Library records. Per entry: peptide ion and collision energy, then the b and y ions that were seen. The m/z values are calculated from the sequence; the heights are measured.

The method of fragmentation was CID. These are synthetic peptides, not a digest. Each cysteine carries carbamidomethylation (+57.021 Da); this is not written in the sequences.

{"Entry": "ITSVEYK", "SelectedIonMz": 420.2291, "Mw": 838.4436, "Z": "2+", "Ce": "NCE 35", "peaks": [[625.319,100,"y5"],[215.139,31,"b2"],[726.367,22,"y6"],[310.176,11,"y2"],[530.282,4,"b5"],[538.287,4,"y4"],[439.219,2,"y3"]]}

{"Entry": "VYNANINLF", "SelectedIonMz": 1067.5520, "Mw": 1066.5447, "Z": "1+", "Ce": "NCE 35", "peaks": [[902.473,100,"b8"],[675.346,59,"b6"],[789.389,23,"b7"],[562.262,10,"b5"],[805.420,8,"y7"],[620.340,7,"y5"],[691.377,4,"y6"],[448.219,2,"b4"],[377.182,1,"b3"],[393.213,1,"y3"]]}

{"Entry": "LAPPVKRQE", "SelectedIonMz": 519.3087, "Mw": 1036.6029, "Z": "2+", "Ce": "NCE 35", "peaks": [[427.248,100,"y7++"],[379.234,4,"b4"],[756.436,4,"y6"],[462.767,3,"y8++"],[853.489,3,"y7"]]}

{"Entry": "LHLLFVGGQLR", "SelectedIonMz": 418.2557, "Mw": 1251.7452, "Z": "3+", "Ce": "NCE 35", "peaks": [[530.305,100,"y5"],[362.231,94,"b6++"],[265.656,60,"y5++"],[624.387,42,"b5"],[473.283,35,"y4"],[723.455,31,"b6"],[315.190,21,"y6++"],[390.742,20,"b7++"],[288.203,8,"y2"],[237.145,6,"y4++"],[175.119,5,"y1"],[483.282,5,"b9++"],[208.634,3,"y3++"],[312.697,3,"b5++"],[477.318,3,"b4"],[629.373,3,"y6"],[780.477,3,"b7"],[388.724,2,"y7++"],[501.808,2,"y9++"],[539.824,2,"b10++"],[570.338,1,"y10++"]]}

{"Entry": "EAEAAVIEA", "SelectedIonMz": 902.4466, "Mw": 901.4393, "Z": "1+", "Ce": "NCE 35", "peaks": [[813.399,100,"b8"],[684.356,38,"b7"],[571.272,8,"b6"],[330.130,2,"b3"],[401.167,2,"b4"],[472.204,2,"b5"],[702.367,2,"y7"],[502.287,1,"y5"]]}